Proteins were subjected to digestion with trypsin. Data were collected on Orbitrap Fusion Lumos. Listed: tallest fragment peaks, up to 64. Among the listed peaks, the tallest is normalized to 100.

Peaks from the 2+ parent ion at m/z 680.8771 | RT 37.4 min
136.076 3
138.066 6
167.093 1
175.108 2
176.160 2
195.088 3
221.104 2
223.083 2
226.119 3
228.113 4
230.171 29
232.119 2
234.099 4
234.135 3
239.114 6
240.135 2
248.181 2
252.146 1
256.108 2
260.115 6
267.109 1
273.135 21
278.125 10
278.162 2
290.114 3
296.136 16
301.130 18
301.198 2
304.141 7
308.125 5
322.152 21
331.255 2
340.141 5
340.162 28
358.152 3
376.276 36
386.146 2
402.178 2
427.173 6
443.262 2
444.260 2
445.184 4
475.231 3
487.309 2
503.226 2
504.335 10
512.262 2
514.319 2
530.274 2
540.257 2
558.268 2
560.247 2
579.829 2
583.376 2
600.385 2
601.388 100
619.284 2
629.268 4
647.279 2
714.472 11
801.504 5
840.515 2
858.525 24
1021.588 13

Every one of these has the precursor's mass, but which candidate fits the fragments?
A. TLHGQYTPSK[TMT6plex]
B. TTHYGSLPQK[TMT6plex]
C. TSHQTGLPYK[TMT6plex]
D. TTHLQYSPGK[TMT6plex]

TTHYGSLPQK[TMT6plex], listed as B.

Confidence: 0.99
Fragment ions: imm Y at 136.076, a_2 at 175.108, internal-TH-18 at 221.104, internal-PQ at 226.119, intact tag at 230.171, internal-TH at 239.114, internal-HY-28 at 273.135, internal-YGS-18 at 290.114, internal-HY at 301.130, internal-YGS at 308.125, b_3-18 at 322.152, b_3 at 340.162, internal-HYG at 358.152, y_1 at 376.276, internal-THY at 402.178, internal-HYGS at 445.184, a_4 at 475.231, y_2-17 at 487.309, b_4 at 503.226, y_2 at 504.335, b_5 at 560.247, y_8^2 at 579.829, y_3-18 at 583.376, y_3 at 601.388, a_6 at 619.284, b_6-18 at 629.268, b_6 at 647.279, y_4 at 714.472, y_5 at 801.504, y_6-18 at 840.515, y_6 at 858.525, y_7 at 1021.588